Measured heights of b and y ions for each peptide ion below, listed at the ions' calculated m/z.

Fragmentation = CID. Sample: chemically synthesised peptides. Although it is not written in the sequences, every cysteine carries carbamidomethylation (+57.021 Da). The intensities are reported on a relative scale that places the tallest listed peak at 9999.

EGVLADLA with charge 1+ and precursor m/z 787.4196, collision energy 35
286.140,200 = b3
389.203,300 = y4
399.224,600 = b4
470.261,1300 = b5
502.287,700 = y5
585.288,3100 = b6
601.356,300 = y6
658.377,100 = y7
698.372,9999 = b7

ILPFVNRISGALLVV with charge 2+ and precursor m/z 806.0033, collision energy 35
330.239,300 = y3
443.323,400 = y4
570.365,300 = b5
571.381,300 = y6
584.846,2600 = b11 2+
641.388,4699 = b12 2+
644.393,100 = y12 2+
658.413,500 = y7
684.408,900 = b6
692.919,3300 = y13 2+
697.930,9999 = b13 2+
747.464,7299 = b14 2+
749.461,500 = y14 2+
771.497,200 = y8
840.509,400 = b7
927.599,100 = y9
953.593,1200 = b8
1040.625,800 = b9
1041.641,700 = y10
1097.647,300 = b10
1168.684,1400 = b11
1281.768,1400 = b12
1384.831,200 = y13
1394.852,500 = b13

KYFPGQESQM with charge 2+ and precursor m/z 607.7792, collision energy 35
278.117,200 = y2
292.166,300 = b2
365.149,400 = y3
425.708,200 = b7 2+
439.234,6000 = b3
469.224,200 = b8 2+
494.192,500 = y4
533.254,2400 = b9 2+
536.287,400 = b4
593.308,500 = b5
622.250,100 = y5
679.272,400 = y6
721.367,1000 = b6
776.324,9999 = y7
850.409,1100 = b7
923.393,800 = y8
937.441,600 = b8
1065.500,900 = b9
1086.456,400 = y9